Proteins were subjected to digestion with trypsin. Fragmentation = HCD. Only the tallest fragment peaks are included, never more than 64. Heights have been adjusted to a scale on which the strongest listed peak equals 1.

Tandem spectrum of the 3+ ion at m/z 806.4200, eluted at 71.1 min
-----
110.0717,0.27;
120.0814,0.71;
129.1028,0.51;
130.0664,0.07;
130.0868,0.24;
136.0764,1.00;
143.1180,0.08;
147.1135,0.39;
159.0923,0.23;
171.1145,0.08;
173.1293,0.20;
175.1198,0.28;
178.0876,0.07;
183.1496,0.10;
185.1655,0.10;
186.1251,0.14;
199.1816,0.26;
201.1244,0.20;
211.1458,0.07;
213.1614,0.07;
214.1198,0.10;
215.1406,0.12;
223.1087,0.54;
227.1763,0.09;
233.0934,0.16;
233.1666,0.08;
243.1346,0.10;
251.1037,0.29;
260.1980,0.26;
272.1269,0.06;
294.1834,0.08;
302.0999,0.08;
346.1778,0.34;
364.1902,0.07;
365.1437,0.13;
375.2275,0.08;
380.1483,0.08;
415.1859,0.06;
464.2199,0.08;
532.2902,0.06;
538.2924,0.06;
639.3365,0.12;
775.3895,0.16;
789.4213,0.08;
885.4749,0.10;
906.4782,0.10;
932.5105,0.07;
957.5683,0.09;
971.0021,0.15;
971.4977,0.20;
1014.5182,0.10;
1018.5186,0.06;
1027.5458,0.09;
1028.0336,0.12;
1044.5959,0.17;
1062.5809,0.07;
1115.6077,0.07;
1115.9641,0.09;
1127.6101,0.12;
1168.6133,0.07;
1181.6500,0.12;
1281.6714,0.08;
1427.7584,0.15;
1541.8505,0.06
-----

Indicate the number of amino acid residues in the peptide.
Its length is 21 residues.

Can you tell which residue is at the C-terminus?
K (lysine).

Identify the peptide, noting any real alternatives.
YSLIEGDVLGDKLEFVTYDIK
Probability correct: 0.99

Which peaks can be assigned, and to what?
{"136.0764": "imm(Y)", "120.0814": "imm(F)", "223.1087": "a2", "129.1028": "y1-H2O", "147.1135": "y1", "346.1778": "b3-H2O", "251.1037": "b2", "199.1816": "internal LI-CO", "260.1980": "y2", "130.0868": "y1-NH3", "173.1293": "internal SL-CO", "201.1244": "internal SL", "971.4977": "y17 2+ M+1", "233.0934": "b2-H2O", "971.0021": "y17 2+", "1427.7584": "y12", "1127.6101": "y9", "215.1406": "internal IE-CO", "639.3365": "y5", "243.1346": "internal IE", "1014.5182": "y8", "185.1655": "internal VL-CO", "906.4782": "y16 2+", "885.4749": "y7", "1027.5458": "y18 2+", "227.1763": "internal LI", "143.1180": "internal LG-CO", "171.1145": "internal LG", "302.0999": "internal EGD", "380.1483": "internal TYD", "375.2275": "y3", "213.1614": "internal VL", "364.1902": "b3", "272.1269": "internal GDV", "538.2924": "y4", "415.1859": "internal IEGD"}

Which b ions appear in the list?
b2 and b3.

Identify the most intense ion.
m/z 136.0764, ion imm(Y), the immonium ion of tyrosine.

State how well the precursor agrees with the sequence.
Theoretical m/z 806.4211; mass error -1.3 ppm.